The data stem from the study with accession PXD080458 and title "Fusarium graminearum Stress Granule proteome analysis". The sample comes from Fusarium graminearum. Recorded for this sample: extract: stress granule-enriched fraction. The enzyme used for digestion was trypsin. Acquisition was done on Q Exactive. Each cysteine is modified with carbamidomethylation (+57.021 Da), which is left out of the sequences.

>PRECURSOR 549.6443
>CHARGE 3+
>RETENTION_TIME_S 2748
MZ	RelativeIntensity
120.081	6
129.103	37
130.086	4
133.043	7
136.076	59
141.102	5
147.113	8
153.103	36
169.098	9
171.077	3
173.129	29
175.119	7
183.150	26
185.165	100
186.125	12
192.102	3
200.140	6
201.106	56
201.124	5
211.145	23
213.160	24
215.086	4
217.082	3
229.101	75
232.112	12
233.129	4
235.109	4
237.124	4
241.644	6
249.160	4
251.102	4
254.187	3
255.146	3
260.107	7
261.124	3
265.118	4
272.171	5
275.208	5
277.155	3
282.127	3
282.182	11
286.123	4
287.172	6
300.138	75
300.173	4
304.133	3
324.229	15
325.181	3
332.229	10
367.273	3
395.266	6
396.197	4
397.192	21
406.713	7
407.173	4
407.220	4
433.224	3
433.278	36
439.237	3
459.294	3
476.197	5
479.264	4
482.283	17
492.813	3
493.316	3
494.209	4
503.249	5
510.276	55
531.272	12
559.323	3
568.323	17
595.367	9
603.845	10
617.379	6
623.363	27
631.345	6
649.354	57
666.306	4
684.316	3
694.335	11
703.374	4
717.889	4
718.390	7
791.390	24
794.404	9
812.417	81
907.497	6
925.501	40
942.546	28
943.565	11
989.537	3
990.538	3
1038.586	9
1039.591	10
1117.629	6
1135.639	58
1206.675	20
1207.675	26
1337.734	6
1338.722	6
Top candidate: LVPMAPIIYTDTGKK
Estimated confidence: 99%
Mods: none; Formula: C76H127N17O21S; Mass error: -0.1 ppm; Matched intensity: 75%; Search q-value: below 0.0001; Neutral mass: 1645.911 Da
Explained peaks: y1 = 147.113, y2 = 275.208, y3 = 332.229, y4 = 433.278, y6 = 649.354, y6++ = 325.181, y7 = 812.417, y7++ = 406.713, y8 = 925.501, y9 = 1038.586, y10 = 1135.639, y10++ = 568.323, y11 = 1206.675, y11++ = 603.845, y13++ = 717.889, b2 = 213.160, y1-H2O = 129.103, y1-NH3 = 130.086, y6-H2O = 631.345, y7-H2O = 794.404, y8-H2O = 907.497, y10-H2O = 1117.629, y10-H2O++ = 559.323, a2 = 185.165, internal-AP-CO = 141.102, internal-AP = 169.098, internal-PI-CO = 183.150, internal-GK = 186.125, internal-PM-CO = 201.106, internal-PI = 211.145, internal-TD = 217.082, internal-PM = 229.101, internal-YT-CO = 237.124, internal-IY-CO = 249.160, internal-YT = 265.118, internal-IY = 277.155, internal-API = 282.182, internal-TGK = 287.172, internal-PMA = 300.138, internal-PII = 324.229, internal-APII = 395.266, internal-PMAP = 397.192, internal-PMAPI = 510.276, internal-PMAPII = 623.363, internal-PIIYTD = 703.374, imm(Y) = 136.076, y9 isotope = 1039.591, y11 isotope = 1207.675